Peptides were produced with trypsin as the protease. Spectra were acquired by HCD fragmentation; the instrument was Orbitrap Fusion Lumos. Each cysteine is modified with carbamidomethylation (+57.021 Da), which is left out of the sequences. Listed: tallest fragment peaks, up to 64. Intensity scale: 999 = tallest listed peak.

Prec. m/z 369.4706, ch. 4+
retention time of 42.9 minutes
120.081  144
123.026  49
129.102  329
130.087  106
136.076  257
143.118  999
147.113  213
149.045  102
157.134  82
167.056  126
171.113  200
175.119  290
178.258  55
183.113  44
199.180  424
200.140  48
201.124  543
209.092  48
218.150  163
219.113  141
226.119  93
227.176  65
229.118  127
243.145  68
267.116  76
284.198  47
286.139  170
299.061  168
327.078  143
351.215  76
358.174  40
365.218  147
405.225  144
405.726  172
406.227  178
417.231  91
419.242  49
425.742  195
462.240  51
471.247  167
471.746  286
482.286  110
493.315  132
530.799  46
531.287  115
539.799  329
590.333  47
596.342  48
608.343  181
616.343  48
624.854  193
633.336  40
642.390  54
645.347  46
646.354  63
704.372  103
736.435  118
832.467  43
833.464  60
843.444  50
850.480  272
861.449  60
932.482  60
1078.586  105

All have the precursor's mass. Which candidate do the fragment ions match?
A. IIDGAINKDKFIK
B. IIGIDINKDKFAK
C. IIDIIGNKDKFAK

Option B, IIGIDINKDKFAK.

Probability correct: 95%
Peak assignments:
ion	m/z
immonium F	120.081
y1-H2O	129.102
y1-NH3	130.087
internal IG-CO	143.118
y1	147.113
internal IG	171.113
y3++	183.113
a2	199.180
y2-H2O	200.140
y2-NH3	201.124
y2	218.150
internal FA	219.113
b2	227.176
internal ID	229.118
internal NK	243.145
b3	284.198
internal GID	286.139
internal NKD	358.174
y3	365.218
y7-NH3++	417.231
y7++	425.742
y8++	482.286
y4	493.315
y9-H2O++	530.799
y9-NH3++	531.287
y9++	539.799
y5-H2O	590.333
y10++	596.342
y5	608.343
y11-NH3++	616.343
y11++	624.854
y6	736.435
y7-H2O	832.467
y7	850.480
y9	1078.586